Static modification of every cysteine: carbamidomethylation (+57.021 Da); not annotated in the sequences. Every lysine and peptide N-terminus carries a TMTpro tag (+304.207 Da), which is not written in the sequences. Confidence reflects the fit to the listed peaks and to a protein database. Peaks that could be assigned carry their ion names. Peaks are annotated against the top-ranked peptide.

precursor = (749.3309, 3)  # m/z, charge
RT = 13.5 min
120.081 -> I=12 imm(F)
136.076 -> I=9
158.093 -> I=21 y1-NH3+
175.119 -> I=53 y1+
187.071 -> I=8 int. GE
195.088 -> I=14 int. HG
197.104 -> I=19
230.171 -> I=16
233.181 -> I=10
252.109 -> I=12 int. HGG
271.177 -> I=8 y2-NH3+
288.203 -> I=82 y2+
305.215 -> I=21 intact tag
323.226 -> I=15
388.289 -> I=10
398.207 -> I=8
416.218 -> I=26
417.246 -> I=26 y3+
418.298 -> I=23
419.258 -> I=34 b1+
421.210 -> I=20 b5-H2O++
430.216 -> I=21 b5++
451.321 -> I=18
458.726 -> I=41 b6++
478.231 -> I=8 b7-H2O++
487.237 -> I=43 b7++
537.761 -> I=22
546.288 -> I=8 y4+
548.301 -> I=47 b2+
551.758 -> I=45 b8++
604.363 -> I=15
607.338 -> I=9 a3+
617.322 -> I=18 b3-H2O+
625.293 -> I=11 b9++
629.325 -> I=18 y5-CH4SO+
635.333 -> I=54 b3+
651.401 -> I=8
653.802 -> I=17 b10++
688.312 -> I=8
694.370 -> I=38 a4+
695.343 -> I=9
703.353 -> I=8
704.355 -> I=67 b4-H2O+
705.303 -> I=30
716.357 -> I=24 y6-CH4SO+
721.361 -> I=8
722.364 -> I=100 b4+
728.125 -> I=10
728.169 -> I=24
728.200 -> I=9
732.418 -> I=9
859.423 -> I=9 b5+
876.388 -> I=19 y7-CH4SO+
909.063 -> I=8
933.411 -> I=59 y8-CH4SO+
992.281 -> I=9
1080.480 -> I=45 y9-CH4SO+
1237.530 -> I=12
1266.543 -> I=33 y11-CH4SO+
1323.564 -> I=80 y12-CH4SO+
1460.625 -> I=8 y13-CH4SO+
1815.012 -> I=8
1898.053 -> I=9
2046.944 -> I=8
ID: NESSHGGEFGCSM(ox)EELR - very strong, 99%
Mods: oxidation on M13
Elemental formula: C84[13C]7H141N25[15N]2O35S2
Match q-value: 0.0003
From protein: Plasma membrane calcium-transporting ATPase 2 (Atp2b2, P11506)
Protein positions: 16-32
Organism: Rattus norvegicus
Observed mass: 2244.971 Da
Order not shown by the fragments: C11-M13

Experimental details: The sample was obtained from Rattus norvegicus. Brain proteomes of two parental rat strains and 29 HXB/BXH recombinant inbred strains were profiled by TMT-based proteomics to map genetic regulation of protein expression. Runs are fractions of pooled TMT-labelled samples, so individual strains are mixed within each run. Conditions of this sample: material: whole brain. The proteins were cleaved with trypsin. Fragmentation: HCD; instrument: Orbitrap Fusion.